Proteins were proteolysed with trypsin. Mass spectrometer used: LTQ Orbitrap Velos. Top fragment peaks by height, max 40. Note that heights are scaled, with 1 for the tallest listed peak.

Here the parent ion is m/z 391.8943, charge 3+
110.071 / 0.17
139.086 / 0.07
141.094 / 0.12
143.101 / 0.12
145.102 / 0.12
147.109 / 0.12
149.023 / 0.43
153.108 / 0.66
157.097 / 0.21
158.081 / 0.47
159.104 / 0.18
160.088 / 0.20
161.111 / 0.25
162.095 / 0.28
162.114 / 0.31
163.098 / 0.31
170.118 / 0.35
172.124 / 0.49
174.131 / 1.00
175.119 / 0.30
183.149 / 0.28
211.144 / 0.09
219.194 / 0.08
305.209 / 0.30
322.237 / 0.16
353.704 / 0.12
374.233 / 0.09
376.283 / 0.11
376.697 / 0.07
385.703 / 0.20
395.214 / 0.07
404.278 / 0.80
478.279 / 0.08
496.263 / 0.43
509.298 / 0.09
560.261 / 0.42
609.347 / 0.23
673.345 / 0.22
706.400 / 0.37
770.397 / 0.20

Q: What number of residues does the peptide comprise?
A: It has 7 residues.

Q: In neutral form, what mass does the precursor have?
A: It is 1172.661 Da, since (m/z − 1.00728) × 3 gives that value.

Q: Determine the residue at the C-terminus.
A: Arginine (R)

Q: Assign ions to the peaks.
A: y1 +R = 175.119, y4 +TM[Oxidation]H = 560.261, y5 +L = 673.345, y6 +P = 770.397, y6++ = 385.703, b1 +[iTRAQ8plex]-V = 404.278, y3-CH4SO = 395.214, y4-CH4SO = 496.263, y5-CH4SO = 609.347, y6-CH4SO = 706.400, y6-CH4SO++ = 353.704, y6-H2O++ = 376.697, a1 = 376.283, imm(H) = 110.071

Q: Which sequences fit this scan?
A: [iTRAQ8plex]-VPLTM[Oxidation]HR
Confidence in the match: 0.98

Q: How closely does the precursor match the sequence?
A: Theoretical m/z = 391.8954, thus error = -2.7 ppm.